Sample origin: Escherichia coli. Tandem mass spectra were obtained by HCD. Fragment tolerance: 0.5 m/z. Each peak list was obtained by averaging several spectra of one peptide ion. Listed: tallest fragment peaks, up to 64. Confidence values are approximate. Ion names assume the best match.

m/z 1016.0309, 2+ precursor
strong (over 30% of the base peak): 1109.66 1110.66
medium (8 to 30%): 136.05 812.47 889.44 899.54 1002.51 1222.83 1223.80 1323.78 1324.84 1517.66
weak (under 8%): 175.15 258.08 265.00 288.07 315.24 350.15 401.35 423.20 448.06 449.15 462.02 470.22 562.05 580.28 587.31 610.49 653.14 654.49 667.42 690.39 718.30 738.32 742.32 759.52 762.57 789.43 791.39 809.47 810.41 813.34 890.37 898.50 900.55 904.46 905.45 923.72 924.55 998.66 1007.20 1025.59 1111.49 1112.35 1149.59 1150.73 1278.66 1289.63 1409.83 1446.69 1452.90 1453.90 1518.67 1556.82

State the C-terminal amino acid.
R, that is, arginine.

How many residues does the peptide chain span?
17 residues long.

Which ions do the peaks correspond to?
175.15 y1 | 401.35 y3 | 587.31 y4 | 812.47 y6 | 899.54 y7 | 1109.66 y9 | 1222.83 y10 | 1323.78 y11 | 1452.90 y12 | 265.00 b2 | 809.47 b7 | 690.39 b6-H2O | 791.39 b7-H2O | 904.46 b8-H2O | 1002.51 b9-NH3 | 423.20 a4 | 1007.20 precursor-H2O^2 | 810.41 b7 isotope | 813.34 y6 isotope | 1110.66 y9 isotope | 1453.90 y12 isotope

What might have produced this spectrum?
YTGEQETLPLSPQWILR (0.99)

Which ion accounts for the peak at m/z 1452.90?
Peak m/z 1452.90 -> y12: the last 12 residues (ETLPLSPQWILR), charge 1+.

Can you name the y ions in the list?
y1, y3, y4, y6, y7, y9, y10, y11 and y12.